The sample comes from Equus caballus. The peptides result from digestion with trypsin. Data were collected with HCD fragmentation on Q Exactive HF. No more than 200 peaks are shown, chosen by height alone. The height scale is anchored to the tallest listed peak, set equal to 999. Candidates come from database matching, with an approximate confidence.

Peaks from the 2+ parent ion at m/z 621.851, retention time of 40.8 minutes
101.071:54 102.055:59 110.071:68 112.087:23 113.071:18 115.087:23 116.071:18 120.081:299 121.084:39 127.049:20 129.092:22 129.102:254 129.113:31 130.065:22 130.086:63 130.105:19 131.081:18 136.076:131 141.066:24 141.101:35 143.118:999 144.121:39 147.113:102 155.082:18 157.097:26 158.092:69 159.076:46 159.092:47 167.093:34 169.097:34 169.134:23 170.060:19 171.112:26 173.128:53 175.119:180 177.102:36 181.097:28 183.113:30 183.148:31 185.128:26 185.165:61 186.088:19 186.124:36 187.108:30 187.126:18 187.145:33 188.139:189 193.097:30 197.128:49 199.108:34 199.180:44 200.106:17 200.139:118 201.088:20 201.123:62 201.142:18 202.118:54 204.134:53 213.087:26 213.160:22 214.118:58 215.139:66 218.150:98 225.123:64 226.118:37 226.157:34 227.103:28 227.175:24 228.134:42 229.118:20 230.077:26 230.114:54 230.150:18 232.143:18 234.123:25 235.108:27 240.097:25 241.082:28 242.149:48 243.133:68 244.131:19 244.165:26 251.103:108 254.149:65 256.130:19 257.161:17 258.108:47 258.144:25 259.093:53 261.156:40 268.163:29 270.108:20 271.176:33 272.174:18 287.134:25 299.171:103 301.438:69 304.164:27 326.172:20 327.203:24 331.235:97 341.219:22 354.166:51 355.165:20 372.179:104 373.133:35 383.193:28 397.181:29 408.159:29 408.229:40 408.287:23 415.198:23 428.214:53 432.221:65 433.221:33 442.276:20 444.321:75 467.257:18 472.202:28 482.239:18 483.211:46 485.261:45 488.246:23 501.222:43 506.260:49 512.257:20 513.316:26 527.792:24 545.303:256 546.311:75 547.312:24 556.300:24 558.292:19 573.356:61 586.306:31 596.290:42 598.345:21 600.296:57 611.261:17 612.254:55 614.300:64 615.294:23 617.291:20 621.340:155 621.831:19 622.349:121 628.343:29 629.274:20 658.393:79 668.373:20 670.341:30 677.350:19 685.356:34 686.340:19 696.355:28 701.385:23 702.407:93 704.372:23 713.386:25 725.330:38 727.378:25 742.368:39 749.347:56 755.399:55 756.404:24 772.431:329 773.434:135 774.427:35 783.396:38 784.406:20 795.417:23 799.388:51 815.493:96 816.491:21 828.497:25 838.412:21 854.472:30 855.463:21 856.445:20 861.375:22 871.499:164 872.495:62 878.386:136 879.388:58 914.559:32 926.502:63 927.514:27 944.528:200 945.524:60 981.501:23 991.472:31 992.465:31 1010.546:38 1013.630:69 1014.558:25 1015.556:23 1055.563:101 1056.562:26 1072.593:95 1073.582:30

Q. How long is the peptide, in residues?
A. The peptide has 10 residues.

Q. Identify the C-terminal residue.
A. Lysine, written K.

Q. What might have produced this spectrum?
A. (+57.02)-IQELEELLAK (0.90)

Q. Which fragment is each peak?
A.
| m/z | ion |
|---|---|
| 101.071 | imm Q |
| 102.055 | imm E |
| 129.102 | y1-H2O |
| 130.086 | y1-NH3 |
| 143.118 | a1 |
| 144.121 | a1 isotope |
| 147.113 | y1 |
| 171.112 | b1 |
| 200.139 | y2-H2O |
| 201.123 | y2-NH3 |
| 201.142 | y2-H2O isotope |
| 218.150 | y2 |
| 271.176 | a2 |
| 299.171 | b2 |
| 331.235 | y3 |
| 354.166 | internal ELE-H2O |
| 372.179 | internal ELE |
| 428.214 | b3 |
| 444.321 | y4 |
| 485.261 | internal LEEL |
| 501.222 | internal ELEE |
| 527.792 | y9-H2O++ |
| 573.356 | y5 |
| 670.341 | b5 |
| 702.407 | y6 |
| 799.388 | b6 |
| 815.493 | y7 |
| 816.491 | y7 isotope |
| 926.502 | y8-H2O |
| 944.528 | y8 |
| 945.524 | y8 isotope |
| 1055.563 | y9-NH3 |
| 1056.562 | y9-NH3 isotope |
| 1072.593 | y9 |

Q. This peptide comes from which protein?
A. Lamin-B1 (LMNB1, F6UCU8), residues 321 to 330.

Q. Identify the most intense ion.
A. m/z 143.118, ion a1, the first residue (I), charge 1+, minus CO.

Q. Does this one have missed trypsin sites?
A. Missed cleavages: none.

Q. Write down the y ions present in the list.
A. y1, y2, y3, y4, y5, y6, y7, y8 and y9.